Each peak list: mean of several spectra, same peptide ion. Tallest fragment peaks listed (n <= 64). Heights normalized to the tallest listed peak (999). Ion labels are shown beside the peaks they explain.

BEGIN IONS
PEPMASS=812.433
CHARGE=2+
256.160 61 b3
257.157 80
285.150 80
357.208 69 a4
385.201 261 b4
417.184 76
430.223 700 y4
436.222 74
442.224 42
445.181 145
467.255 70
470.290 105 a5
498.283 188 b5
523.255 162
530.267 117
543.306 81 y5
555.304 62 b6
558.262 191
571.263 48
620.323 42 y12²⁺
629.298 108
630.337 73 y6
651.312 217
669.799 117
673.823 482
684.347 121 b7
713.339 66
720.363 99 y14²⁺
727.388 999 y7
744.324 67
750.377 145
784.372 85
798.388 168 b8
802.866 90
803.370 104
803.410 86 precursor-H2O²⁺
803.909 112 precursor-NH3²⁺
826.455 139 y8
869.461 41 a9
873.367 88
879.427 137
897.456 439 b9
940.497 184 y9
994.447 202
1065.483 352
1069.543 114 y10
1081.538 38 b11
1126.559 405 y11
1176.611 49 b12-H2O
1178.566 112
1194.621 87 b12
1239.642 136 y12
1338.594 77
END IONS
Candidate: IAAELGENVPSLPEGK
Estimated confidence: firm
Mods: none; Calculated monoisotopic mass: 1622.8516 Da; Share of listed intensity explained: 58%; Bonds covered: 11 of 15; Stretches of unproven order: I1-A2, P13-K16

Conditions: Taxon: Zea mays. Fragmentation method: CID.